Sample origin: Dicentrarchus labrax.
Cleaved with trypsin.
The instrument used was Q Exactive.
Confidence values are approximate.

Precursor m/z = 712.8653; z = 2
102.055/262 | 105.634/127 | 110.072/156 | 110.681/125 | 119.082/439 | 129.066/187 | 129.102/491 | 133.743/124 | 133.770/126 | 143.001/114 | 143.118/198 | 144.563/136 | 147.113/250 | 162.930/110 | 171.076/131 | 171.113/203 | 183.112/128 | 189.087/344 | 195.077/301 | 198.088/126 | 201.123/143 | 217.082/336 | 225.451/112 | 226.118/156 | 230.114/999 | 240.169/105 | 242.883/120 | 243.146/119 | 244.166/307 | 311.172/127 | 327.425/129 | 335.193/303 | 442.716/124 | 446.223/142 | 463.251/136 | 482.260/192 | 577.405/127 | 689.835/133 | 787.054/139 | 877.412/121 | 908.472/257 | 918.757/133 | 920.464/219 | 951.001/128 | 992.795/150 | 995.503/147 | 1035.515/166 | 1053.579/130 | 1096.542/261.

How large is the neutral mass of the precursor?
Neutral mass: 1423.716 Da; formula: (m/z − 1.00728) × 2.

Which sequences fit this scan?
1) TQVTSPDTLYTAK: very strong

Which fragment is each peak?
129.102 (y1-18) | 147.113 (y1) | 201.123 (y2-17) | 230.114 (b2) | 311.172 (b3-18) | 446.223 (y8-17(2+)) | 482.260 (y4) | 908.472 (y8) | 995.503 (y9) | 1096.542 (y10)

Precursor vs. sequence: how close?
Theoretical m/z 712.8670; mass error -2.4 ppm.

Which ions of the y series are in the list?
y1, y4, y8, y9 and y10.